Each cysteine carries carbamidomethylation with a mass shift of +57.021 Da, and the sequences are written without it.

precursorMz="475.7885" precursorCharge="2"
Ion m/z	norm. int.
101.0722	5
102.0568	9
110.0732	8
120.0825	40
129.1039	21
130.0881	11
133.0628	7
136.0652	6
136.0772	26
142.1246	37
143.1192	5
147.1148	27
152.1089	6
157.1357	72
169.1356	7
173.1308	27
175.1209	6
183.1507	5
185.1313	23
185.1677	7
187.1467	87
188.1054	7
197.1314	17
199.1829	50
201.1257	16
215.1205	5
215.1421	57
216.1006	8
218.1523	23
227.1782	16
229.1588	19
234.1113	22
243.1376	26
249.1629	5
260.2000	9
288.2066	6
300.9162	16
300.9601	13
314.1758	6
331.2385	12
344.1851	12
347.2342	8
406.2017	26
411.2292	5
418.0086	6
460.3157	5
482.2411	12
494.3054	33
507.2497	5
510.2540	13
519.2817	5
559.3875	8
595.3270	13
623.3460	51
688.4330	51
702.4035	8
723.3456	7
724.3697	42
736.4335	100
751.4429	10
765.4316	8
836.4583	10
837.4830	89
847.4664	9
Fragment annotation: 147.1148 is y1 +K, 218.1523 is y2 +A, 331.2385 is y3 +L, 494.3054 is y4 +Y, 623.3460 is y5 +E, 736.4335 is y6 +L, 837.4830 is y7 +T, 215.1421 is b2 +IT, 129.1039 is y1-H2O, 130.0881 is y1-NH3, 201.1257 is y2-NH3, 197.1314 is b2-H2O, 187.1467 is a2, 157.1357 is LA-CO internal, 185.1313 is LA internal, 243.1376 is LE internal, 344.1851 is TLE internal, 406.2017 is LEY internal, 507.2497 is TLEY internal, 102.0568 is imm(E), 136.0772 is imm(Y)
Rank 1: ITLEYLAK
Confidence in the match: 99%
Calculated monoisotopic mass: 949.5484 Da
Matched intensity: 57%
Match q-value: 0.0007
Protein: non-specific serine/threonine protein kinase (pknB, A0AAW9JYJ3)
Species: Carnobacterium maltaromaticum
Stretches of unproven order: none

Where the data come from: The sample: material: bacterial cells; medium: meat simulation medium; time: exponential growth phase. For digestion, trypsin was used. Setup: Q Exactive HF-X, HCD.